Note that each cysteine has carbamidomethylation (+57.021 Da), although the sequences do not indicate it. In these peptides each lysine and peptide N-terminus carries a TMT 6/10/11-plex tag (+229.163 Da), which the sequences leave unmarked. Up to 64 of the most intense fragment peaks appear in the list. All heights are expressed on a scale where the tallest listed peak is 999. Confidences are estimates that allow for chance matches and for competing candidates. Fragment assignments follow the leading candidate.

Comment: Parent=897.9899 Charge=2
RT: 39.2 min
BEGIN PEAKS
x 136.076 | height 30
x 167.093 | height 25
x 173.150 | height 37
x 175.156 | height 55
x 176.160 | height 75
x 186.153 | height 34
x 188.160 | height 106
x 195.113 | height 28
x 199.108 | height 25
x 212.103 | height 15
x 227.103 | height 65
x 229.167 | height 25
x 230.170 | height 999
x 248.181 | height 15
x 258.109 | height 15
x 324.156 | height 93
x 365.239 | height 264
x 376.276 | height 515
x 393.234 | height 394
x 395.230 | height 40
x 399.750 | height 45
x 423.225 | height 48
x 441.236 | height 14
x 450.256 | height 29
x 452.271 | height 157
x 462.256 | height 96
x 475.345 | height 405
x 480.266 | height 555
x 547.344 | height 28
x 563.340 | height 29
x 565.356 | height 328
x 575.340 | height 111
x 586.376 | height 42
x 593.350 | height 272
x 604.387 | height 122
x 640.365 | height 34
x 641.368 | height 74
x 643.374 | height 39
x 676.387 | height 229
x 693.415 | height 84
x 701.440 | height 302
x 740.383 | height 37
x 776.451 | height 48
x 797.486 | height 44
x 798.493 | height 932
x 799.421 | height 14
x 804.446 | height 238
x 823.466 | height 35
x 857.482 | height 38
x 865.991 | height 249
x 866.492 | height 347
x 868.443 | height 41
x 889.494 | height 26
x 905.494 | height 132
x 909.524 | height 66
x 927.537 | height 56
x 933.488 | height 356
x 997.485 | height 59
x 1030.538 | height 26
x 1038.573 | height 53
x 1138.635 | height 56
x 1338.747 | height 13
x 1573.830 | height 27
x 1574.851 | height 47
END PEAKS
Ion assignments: imm. Y at 136.08, internal-PP at 195.11, internal-EP-CO at 199.11, internal-EP at 227.10, cleaved tag at 230.17, internal-QE at 258.11, internal-EPP at 324.16, a1 at 365.24, y1 at 376.28, b1 at 393.23, y5²⁺ at 399.75, internal-PPEV at 423.23, a2 at 452.27, b2-H2O at 462.26, y2 at 475.35, b2 at 480.27, a3 at 565.36, b3-H2O at 575.34, y3-H2O at 586.38, b3 at 593.35, y3 at 604.39, b4-CH4SO at 676.39, y4 at 701.44, b4 at 740.38, y5 at 798.49, b5-CH4SO at 804.45, precursor-CH4SO²⁺ at 865.99, precursor-CH4SO²⁺ 13C at 866.49, b5 at 868.44, y6-H2O at 909.52, y6 at 927.54, b6-CH4SO at 933.49, b6 at 997.49, b7-CH4SO at 1030.54, y7-NH3 at 1038.57, y8-CH4SO at 1138.64, y10-CH4SO at 1338.75
Best match: YSIM(ox)QEPPEVK
Posterior probability: 99%
Close rivals: none
Modified residues: oxidation on M4
Chemical formula: C75[13C]8H133N15[15N]2O24S
Error: +0.7 ppm
Share of listed intensity explained: 87%
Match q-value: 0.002
Measured neutral mass: 1793.965 Da
Order not shown by the fragments: none

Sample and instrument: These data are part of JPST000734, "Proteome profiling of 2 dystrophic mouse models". Derived from Mus musculus. Sample details: strain: C57BL/6 background; material: tibialis anterior muscle; health: mixed: healthy and Duchenne muscular dystrophy models; time: 16 weeks of age; multiplexed genotypes: wild type, mdx, mdx52 (3 mice each); fraction: IEF fraction 60. The digesting enzyme was trypsin. Peptides were fragmented with HCD and the spectra were recorded on Q Exactive.